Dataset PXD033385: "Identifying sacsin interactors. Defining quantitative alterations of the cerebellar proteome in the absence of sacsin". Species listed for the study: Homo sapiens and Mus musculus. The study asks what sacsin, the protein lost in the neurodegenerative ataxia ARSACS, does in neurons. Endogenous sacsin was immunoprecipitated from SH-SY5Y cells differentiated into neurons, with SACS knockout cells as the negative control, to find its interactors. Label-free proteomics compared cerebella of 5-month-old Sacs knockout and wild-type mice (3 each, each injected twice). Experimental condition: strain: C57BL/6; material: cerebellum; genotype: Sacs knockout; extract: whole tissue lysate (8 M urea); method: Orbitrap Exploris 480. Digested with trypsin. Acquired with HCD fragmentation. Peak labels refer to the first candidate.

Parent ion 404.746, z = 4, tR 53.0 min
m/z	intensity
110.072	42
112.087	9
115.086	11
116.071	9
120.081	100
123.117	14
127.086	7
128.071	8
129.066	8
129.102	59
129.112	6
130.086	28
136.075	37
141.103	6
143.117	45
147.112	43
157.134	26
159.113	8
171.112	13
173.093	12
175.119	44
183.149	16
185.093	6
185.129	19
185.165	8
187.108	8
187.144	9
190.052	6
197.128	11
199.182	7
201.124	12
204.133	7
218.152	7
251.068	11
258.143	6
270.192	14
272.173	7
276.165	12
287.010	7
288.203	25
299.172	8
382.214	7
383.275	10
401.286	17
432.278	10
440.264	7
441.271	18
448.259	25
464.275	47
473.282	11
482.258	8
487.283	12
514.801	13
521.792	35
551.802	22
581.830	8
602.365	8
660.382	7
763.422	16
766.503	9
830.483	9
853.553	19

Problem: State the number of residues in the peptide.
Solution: Its length is 14 residues.

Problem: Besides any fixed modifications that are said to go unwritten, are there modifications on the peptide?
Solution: None to report.

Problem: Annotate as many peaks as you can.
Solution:
175.119: y1+
288.203: y2+
401.286: y3+
853.553: y7+
581.830: y10++
270.192: b2+
383.275: b3+
763.422: b7+
382.214: b7++
487.283: b9++
551.802: b10++
127.086: b2-NH3++
129.112: a1+
110.072: Imm-H
112.087: Imm-R-NH3

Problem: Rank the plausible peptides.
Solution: RLLAGDHPIELLLR [secure]